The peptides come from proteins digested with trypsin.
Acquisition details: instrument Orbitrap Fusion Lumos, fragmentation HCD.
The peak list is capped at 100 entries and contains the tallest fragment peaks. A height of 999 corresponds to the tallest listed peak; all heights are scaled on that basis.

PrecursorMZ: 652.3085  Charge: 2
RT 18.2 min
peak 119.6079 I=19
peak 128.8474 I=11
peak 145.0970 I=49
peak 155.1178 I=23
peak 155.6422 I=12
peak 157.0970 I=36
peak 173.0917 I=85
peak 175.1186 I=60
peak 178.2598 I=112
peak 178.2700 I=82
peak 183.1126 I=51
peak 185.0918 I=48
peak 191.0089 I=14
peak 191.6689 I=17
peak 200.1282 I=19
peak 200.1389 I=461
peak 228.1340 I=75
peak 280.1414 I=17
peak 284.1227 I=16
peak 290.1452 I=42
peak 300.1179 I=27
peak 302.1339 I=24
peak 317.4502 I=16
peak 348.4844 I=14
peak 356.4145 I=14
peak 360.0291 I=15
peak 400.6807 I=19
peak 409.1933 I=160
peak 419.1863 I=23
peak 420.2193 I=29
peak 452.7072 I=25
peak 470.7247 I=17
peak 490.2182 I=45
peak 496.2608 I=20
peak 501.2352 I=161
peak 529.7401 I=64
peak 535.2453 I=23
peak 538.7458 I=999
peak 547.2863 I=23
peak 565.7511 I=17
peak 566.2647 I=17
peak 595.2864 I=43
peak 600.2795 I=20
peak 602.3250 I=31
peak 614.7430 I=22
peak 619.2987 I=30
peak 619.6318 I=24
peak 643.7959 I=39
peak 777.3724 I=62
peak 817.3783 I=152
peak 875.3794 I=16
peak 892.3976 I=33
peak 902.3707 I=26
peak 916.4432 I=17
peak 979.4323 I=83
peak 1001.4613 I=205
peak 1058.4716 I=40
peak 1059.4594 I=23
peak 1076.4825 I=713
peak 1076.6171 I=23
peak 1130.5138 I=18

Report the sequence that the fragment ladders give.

For the precursor at m/z 652.3085 in charge state 2+, the neutral mass is 1302.602 Da.

y ions read from the C-terminal end; the starting point is water plus a proton (19.018):
y1 175.1186: +156.1008 = R
y2 290.1452: +115.0266 = D
y3 419.1863: +129.0411 = E
y4 547.2863: +128.1000 = K
y6 777.3724: +230.0861 = a gap that may be E + T (this step gives no order)
y7 892.3976: +115.0252 = D
y8 979.4323: +87.0347 = S
y9 1076.4825: +97.0502 = P
Step from the final y ion to the whole peptide (MH+): 227.13 = a gap that may be A + R, or L/I + N, or Q + V (this step gives no order)

Result: (227.13 Da)PSD(230.0861 Da)KEDR, incomplete where a mass is shown.

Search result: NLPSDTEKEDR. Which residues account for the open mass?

- NL: calculated 227.127, observed 227.13
- TE: calculated 230.090, observed 230.0861
Its calculated mass is 1302.605 Da, and the precursor gives 1302.602.

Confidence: secure
Peak labels: 538.75 -> y9²⁺, 1076.48 -> y9, 200.14 -> a2, 979.43 -> y8, 228.13 -> b2, 529.74 -> y9-H2O²⁺, 777.37 -> y6, 175.12 -> y1, 185.09 -> internal PS, 490.22 -> y8²⁺, 595.29 -> y10²⁺, 290.15 -> y2, 1058.47 -> y9-H2O, 643.80 -> precursor-NH3²⁺, 157.10 -> internal PS-CO, 892.40 -> y7, 300.12 -> internal PSD, 547.29 -> y4, 1059.46 -> y9-NH3, 419.19 -> y3, 875.38 -> y7-NH3